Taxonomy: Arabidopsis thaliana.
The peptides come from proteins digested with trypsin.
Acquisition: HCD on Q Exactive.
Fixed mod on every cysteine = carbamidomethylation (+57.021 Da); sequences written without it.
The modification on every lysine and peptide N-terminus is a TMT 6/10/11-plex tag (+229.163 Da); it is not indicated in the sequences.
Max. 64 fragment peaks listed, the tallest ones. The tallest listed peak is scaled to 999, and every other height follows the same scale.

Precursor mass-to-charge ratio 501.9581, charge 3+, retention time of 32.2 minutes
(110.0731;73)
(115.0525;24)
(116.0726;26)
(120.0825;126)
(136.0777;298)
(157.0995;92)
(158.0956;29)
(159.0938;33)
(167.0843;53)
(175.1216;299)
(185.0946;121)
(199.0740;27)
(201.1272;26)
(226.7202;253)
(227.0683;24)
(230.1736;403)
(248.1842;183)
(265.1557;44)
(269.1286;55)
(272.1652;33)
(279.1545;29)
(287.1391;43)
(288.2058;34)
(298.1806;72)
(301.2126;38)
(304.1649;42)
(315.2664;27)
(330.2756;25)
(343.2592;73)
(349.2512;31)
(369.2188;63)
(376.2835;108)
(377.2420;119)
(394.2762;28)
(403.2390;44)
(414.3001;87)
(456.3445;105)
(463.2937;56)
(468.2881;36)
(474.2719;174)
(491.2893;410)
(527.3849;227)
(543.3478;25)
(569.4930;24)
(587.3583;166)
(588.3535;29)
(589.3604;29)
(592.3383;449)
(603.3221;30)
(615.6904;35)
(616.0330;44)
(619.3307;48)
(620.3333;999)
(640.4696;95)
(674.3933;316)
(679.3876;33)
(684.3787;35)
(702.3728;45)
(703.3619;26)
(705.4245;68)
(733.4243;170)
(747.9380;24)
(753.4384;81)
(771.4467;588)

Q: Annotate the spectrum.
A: {"y1": 175.1216, "y2": 304.1649, "y3": 403.2390, "y4": 474.2719, "y5": 587.3583, "y6": 674.3933, "y7": 771.4467, "b1": 377.2420, "b2": 491.2893, "b3": 620.3333, "b4": 733.4243, "y1-NH3": 158.0956, "y2-NH3": 287.1391, "y7-H2O": 753.4384, "a1": 349.2512, "a2": 463.2937, "a3": 592.3383, "a4": 705.4245, "int. PS-CO": 157.0995, "int. PS-H2O": 167.0843, "int. PS": 185.0946, "int. SI": 201.1272, "int. SIA": 272.1652, "int. LPS": 298.1806, "int. PSIA": 369.2188, "int. PSIAV": 468.2881, "F immonium": 120.0825, "tag ion": 230.1736, "y5 M+1": 588.3535}

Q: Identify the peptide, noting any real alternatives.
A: FNELPSIAVER, probability 99%